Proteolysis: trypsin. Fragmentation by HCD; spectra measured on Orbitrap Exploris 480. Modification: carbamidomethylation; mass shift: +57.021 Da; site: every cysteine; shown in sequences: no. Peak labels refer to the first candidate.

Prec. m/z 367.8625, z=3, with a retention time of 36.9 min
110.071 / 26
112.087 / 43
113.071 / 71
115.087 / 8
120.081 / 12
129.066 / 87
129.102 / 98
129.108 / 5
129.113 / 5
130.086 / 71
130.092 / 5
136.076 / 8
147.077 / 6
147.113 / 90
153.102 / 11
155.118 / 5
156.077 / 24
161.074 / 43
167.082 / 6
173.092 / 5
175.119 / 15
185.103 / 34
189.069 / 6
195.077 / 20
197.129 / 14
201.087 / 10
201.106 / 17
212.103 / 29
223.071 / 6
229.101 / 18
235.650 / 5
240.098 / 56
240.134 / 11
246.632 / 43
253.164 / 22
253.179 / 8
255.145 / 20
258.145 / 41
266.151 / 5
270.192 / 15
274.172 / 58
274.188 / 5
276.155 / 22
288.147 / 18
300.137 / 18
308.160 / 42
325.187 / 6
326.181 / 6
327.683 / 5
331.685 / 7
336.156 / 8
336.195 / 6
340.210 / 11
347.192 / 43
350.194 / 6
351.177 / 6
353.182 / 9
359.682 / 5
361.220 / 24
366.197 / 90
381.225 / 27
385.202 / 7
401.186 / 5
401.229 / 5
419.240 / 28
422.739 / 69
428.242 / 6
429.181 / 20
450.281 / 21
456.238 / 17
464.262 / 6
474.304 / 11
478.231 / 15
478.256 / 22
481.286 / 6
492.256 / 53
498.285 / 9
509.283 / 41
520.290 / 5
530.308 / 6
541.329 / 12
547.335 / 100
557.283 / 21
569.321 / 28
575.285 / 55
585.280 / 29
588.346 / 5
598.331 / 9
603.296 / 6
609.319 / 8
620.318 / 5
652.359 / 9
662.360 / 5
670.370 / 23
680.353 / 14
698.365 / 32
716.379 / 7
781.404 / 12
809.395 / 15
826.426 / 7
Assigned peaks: y1 at 147.113, y2 at 276.155, y3 at 347.192, y4 at 478.231, y5 at 575.285, y5++ at 288.147, y6++ at 366.197, y7++ at 422.739, b7 at 826.426, y1-H2O at 129.102, y1-NH3 at 130.086, y2-H2O at 258.145, y8-NH3++ at 478.256, b2-H2O at 240.098, b3-H2O at 353.182, b4-H2O at 509.283, b4-H2O++ at 255.145, b7-NH3 at 809.395, internal PMA at 300.137, internal RPM at 385.202, internal PMAE at 429.181, internal RPMA at 456.238, internal LRPM at 498.285, immonium R-NH3 at 112.087, immonium R at 129.113
Sequence: EQLRPMAEK
Match confidence: firm, 99%
Formula: C46H80N14O15S; Calculated monoisotopic mass: 1100.5648 Da; Precursor error: +0.8 ppm; Bonds covered: 7 of 8; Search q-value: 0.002; Observed mass: 1100.566 Da; Residues the ladder does not order: E1-Q2